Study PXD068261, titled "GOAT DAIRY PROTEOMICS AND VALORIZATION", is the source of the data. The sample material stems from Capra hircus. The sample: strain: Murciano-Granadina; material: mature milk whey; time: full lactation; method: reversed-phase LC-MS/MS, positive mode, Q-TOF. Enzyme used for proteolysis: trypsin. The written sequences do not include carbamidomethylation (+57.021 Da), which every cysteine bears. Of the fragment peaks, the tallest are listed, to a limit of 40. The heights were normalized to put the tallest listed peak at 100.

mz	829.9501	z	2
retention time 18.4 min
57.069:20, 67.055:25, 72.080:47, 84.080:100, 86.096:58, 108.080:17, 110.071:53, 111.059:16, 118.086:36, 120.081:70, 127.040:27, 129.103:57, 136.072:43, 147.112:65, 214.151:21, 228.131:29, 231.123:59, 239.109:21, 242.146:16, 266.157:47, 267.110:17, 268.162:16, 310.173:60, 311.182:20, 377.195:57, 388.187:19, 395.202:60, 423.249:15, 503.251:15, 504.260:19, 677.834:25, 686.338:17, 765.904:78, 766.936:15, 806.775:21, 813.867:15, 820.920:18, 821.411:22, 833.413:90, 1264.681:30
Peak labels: 147.112 = y(1) +K, 310.173 = y(2) +Y, 423.249 = y(3) +I, 1264.681 = y(10), 765.904 = y(12)^2 +HE, 266.157 = b(2) +KH, 395.202 = b(3) +E, 377.195 = b(3)-H2O, 84.080 = imm. K-NH3, 86.096 = imm. L/I, 110.071 = imm. H, 120.081 = imm. F, 136.072 = imm. Y
Putative IDs:
1) KHEPINIFQEIYK [moderate]